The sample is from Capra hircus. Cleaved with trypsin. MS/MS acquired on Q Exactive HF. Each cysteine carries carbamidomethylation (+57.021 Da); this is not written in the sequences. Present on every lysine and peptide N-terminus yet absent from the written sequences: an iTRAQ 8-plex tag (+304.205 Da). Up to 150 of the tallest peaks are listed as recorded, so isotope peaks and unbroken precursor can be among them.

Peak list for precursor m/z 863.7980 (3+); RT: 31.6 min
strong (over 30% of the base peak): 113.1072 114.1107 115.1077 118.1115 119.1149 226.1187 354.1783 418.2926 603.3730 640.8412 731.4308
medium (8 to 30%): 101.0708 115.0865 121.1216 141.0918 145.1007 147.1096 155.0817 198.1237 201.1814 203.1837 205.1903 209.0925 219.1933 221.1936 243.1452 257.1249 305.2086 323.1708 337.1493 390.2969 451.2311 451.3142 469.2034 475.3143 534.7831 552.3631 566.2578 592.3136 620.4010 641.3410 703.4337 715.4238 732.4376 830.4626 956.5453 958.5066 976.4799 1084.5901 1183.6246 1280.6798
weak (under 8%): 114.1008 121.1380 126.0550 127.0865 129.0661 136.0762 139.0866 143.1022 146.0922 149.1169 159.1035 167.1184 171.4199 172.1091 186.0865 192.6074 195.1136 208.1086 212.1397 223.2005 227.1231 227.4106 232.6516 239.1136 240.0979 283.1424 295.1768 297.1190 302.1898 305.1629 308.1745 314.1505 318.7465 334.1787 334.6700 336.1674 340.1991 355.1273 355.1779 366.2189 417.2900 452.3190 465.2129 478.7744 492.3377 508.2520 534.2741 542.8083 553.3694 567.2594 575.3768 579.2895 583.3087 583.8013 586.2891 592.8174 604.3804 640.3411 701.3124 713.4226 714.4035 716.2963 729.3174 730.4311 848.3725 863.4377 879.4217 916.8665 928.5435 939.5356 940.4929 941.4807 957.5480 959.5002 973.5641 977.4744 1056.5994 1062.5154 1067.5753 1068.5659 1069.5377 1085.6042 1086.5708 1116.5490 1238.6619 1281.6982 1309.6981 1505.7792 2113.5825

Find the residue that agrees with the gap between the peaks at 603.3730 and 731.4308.
The gap amounts to 128.0578; the matching residue is glutamine (Q) at residue mass 128.0586.

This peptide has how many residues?
The peptide has 18 residues.

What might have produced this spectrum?
1) IGQQPQQPGAPPQQDYTK | 99%

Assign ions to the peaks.
m/z 101.0708: Q immonium
m/z 113.1072: reporter ion
m/z 114.1107: reporter ion
m/z 115.1077: reporter ion
m/z 118.1115: reporter ion
m/z 119.1149: reporter ion
m/z 121.1216: reporter ion
m/z 127.0865: internal PG-CO
m/z 129.0661: internal GA
m/z 136.0762: Y immonium
m/z 155.0817: internal PG
m/z 167.1184: internal PP-CO
m/z 186.0865: internal GQ
m/z 195.1136: internal PP
m/z 198.1237: internal QP-CO
m/z 226.1187: internal QP
m/z 227.1231: internal QP 13C
m/z 257.1249: internal QQ
m/z 305.2086: cleaved tag
m/z 323.1708: internal PPQ
m/z 390.2969: a1
m/z 418.2926: b1
m/z 451.3142: y1
m/z 452.3190: y1 13C
m/z 469.2034: internal PQQD
m/z 475.3143: b2
m/z 508.2520: internal PQQPG
m/z 534.7831: y6-H2O++
m/z 552.3631: y2
m/z 553.3694: y2 13C
m/z 566.2578: internal PPQQD
m/z 567.2594: internal PPQQD 13C
m/z 575.3768: a3
m/z 583.3087: y7-H2O++
m/z 583.8013: y7-NH3++
m/z 592.3136: y7++
m/z 592.8174: y7++ 13C
m/z 603.3730: b3
m/z 604.3804: b3 13C
m/z 640.8412: y8++
m/z 641.3410: y8++ 13C
m/z 703.4337: a4
m/z 713.4226: b4-H2O
m/z 714.4035: b4-NH3
m/z 715.4238: y3
m/z 729.3174: internal PPQQDY
m/z 731.4308: b4
m/z 732.4376: b4 13C
m/z 830.4626: y4
m/z 928.5435: a6
m/z 940.4929: y5-H2O
m/z 941.4807: y5-NH3
m/z 956.5453: b6
m/z 957.5480: b6 13C
m/z 958.5066: y5
m/z 1056.5994: a7
m/z 1067.5753: b7-NH3
m/z 1069.5377: y6-NH3
m/z 1084.5901: b7
m/z 1086.5708: y6
m/z 1183.6246: y7
m/z 1238.6619: b9
m/z 1280.6798: y8
m/z 1309.6981: b10
m/z 1505.7792: y11